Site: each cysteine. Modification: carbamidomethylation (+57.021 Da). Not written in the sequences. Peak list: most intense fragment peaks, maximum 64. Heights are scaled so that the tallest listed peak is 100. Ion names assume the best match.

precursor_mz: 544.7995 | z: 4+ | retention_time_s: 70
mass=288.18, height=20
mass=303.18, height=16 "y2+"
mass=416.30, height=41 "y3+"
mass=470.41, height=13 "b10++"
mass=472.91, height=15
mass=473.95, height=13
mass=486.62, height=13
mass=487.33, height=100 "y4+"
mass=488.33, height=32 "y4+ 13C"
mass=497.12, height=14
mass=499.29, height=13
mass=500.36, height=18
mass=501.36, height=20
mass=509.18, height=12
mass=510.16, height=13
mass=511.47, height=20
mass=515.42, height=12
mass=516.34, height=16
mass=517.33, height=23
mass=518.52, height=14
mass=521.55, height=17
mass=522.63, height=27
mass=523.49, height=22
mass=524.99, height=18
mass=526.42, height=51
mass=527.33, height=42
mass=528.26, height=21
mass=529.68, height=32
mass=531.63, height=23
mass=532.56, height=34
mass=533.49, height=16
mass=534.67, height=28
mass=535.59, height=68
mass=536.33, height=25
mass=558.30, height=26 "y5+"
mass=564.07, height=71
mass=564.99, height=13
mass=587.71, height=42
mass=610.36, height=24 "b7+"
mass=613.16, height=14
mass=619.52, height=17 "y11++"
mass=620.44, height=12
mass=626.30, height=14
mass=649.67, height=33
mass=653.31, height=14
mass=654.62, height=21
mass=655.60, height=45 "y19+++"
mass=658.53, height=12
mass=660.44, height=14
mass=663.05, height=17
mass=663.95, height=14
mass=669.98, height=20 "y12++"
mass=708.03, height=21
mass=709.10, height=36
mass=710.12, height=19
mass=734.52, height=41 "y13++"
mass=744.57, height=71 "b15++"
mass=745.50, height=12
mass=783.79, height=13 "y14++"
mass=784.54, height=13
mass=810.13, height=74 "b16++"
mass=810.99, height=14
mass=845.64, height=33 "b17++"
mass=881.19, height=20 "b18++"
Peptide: VLGAIGVVETTHPVNMAALQR
Match probability: 99%
Elemental formula: C95H162N28O28S; Theoretical neutral mass: 2175.1834 Da; Precursor mass error: -6.7 ppm; Share of listed intensity explained: 36%; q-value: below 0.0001

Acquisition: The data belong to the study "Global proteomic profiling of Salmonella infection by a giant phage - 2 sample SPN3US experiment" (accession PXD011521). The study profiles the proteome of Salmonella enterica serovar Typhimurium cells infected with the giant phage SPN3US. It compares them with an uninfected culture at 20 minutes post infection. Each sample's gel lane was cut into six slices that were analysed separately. The protease used was trypsin. The instrument was LTQ Orbitrap Velos. Low-resolution MS/MS; allow 0.5 m/z on fragment masses.